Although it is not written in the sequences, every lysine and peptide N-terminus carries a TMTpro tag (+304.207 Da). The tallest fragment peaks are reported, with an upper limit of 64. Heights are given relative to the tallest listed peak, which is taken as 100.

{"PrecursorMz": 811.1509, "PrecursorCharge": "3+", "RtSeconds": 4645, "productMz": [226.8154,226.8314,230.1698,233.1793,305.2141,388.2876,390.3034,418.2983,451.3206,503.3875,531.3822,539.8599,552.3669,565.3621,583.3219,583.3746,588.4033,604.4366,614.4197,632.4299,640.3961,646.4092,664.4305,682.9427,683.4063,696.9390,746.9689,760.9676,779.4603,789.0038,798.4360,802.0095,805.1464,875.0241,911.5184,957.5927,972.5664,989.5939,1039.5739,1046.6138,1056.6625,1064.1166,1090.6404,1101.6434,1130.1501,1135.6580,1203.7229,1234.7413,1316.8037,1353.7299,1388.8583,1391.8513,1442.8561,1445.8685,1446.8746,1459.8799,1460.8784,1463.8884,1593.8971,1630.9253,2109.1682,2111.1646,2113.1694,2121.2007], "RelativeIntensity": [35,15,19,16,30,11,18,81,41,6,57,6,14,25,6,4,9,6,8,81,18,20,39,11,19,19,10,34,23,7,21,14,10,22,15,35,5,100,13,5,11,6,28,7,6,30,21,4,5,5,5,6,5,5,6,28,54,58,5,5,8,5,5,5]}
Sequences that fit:
  LLDKSNLQLDMTK, probability 0.99
PTMs: only the fixed ones | Formula: C89[13C]21H190N20[15N]6O31S | Precursor error: -1.2 ppm | Backbone bonds with an ion: 12 of 12 | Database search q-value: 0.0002 | Taxon: Bdellovibrio bacteriovorus | Neutral mass: 2430.431 Da
Matched peaks: y1 +K at 451.3206, y2 +T at 552.3669, y3 +M at 683.4063, y4 +D at 798.4360, y5 +L at 911.5184, y6 +Q at 1039.5739, y9 +SNL at 1353.7299, b1 +L at 418.2983, b2 +L at 531.3822, b3 +D at 646.4092, b4++ +K at 539.8599, b5++ +S at 583.3746, b6++ +N at 640.3961, b7++ +L at 696.9390, b8++ +Q at 760.9676, b10++ +LD at 875.0241, a1 at 390.3034, a2 at 503.3875, precursor-H2O+++ at 805.1464, cleaved tag at 305.2141
Likely co-fragmented peptide: LLTPIDVNK (2+, m/z 811.01): y2 at 565.3621, b3 at 632.4299, y3 at 664.4305, y4 at 779.4603, b6 at 957.5927, y6 at 989.5939, b7 at 1056.6625, y7 at 1090.6404, y8 at 1203.7229

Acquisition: The sample comes from Bdellovibrio bacteriovorus HD100. Sample details: strain: HD100 and K-12 MG1655; material: cell pellet; genotype: wild type; medium: Ca/HEPES buffer. Cleavage enzyme: trypsin. Spectrometer: Orbitrap Fusion Lumos.